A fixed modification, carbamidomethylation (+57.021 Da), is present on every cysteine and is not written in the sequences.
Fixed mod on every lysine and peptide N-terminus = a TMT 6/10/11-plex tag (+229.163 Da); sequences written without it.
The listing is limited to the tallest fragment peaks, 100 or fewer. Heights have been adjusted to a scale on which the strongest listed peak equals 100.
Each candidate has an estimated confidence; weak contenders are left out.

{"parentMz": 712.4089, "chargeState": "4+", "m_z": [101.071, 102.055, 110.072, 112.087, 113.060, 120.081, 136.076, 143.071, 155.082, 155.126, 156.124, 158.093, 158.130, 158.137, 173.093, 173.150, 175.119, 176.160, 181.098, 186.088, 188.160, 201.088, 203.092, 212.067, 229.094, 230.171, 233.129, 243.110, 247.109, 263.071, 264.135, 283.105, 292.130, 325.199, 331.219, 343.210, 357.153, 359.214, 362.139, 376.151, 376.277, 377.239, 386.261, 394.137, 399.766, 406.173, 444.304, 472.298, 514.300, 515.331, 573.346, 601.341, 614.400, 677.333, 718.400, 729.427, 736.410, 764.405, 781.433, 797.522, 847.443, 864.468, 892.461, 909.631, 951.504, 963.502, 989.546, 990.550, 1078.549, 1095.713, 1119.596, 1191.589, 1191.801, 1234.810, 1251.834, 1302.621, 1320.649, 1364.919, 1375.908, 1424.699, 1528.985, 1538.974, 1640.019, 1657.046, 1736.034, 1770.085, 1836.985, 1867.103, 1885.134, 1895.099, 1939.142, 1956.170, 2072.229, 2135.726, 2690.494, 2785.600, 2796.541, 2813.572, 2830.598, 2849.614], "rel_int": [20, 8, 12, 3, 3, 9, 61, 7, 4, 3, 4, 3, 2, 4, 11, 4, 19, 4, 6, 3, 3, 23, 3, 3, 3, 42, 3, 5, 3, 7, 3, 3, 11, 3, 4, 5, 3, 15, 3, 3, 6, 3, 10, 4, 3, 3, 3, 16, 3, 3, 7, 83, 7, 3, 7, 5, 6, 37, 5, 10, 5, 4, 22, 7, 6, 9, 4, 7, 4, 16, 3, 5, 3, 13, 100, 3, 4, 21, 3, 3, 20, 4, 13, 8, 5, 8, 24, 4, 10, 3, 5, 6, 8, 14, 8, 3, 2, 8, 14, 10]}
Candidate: ELEYQANNQYIPKPKPAR (confidence 99%)
Mods: only the fixed ones
Chemical formula: C121[13C]12H211N30[15N]3O35
Theoretical neutral mass: 2845.6059 Da
Share of listed intensity explained: 58%
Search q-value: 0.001
Taxon: Homo sapiens
Precursor neutral mass: 2845.606 Da
Order not shown by the fragments: Q9-Y10, P12-K13, P14-K15, P16-A17
Peak annotations: 101.071: imm(Q), 102.055: imm(E), 112.087: imm(R-NH3), 136.076: imm(Y), 158.093: y1-NH3, 175.119: y1, 186.088: int(AN), 229.094: int(NN), 230.171: tag ion, 243.110: int(NQ), 264.135: int(YQ-CO), 292.130: int(YQ), 325.199: y3-H2O, 331.219: a1, 343.210: y3, 357.153: int(NNQ), 359.214: b1, 406.173: int(NQY), 444.304: a2, 472.298: b2, 573.346: a3, 601.341: b3, 736.410: a4, 764.405: b4, 797.522: y5, 864.468: a5, 892.461: b5, 909.631: int(PKPK), 963.502: b6, 1191.589: b8, 1234.810: y7-NH3, 1251.834: y7, 1302.621: b9-NH3, 1364.919: y8, 1770.085: y11, 1867.103: y12-NH3

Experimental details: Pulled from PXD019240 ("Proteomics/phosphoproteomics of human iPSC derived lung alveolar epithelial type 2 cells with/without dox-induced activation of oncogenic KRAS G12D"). The sample derives from Homo sapiens. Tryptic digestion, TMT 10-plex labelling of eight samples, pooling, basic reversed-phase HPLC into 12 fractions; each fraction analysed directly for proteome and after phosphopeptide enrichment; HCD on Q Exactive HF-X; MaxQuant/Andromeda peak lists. Conditions of this sample: strain: iPSC line with NKX2-1 GFP and SFTPC tdTomato reporters; material: iPSC-derived alveolar epithelial type 2 cells; genotype: doxycycline-inducible KRAS G12D in AAVS1; extract: whole proteome; tmt mix: doxycycline vs vehicle. Proteins were subjected to digestion with trypsin. Instrument for these spectra: Q Exactive HF-X. Peaks come from MaxQuant's processed lists, in which most multiply charged fragments are given as 1+.